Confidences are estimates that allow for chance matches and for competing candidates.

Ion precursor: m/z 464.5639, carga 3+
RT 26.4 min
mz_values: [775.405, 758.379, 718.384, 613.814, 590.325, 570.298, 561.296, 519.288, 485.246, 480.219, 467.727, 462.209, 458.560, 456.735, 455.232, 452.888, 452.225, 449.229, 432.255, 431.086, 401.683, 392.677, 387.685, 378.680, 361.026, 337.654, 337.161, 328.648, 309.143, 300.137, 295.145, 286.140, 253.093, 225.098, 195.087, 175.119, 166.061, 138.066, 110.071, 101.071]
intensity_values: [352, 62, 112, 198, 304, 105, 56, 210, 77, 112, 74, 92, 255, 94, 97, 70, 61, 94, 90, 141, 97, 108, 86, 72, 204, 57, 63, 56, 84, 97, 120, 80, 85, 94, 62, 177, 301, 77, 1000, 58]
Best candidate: (fo)-HSGIGHGQASSAVR [80%]; alternatively something else [20%]
Precursor neutral mass: 1390.670 Da
Fragment ions:
ion	m/z
immonium Q	101.071
immonium H	110.071
a1	138.066
b1	166.061
y1	175.119
int GH	195.087
a2	225.098
b2	253.093
b6-H2O++	300.137
b6++	309.143
b7-H2O++	328.648
b7++	337.654
b8-H2O++	392.677
b8++	401.683
y4	432.255
a5	452.225
y9++	456.735
prec-H2O+++	458.560
b5-H2O	462.209
b5	480.219
y10++	485.246
y5	519.288
y12-H2O++	561.296
y12++	570.298
y6	590.325
y13++	613.814
y7	718.384
y8-NH3	758.379
y8	775.405

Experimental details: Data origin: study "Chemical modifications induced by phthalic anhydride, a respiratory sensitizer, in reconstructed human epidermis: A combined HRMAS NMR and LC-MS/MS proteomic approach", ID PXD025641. organism=Homo sapiens. The sample: material: reconstructed human epidermis. The protease here was trypsin. For these measurements the instrument was Q Exactive HF.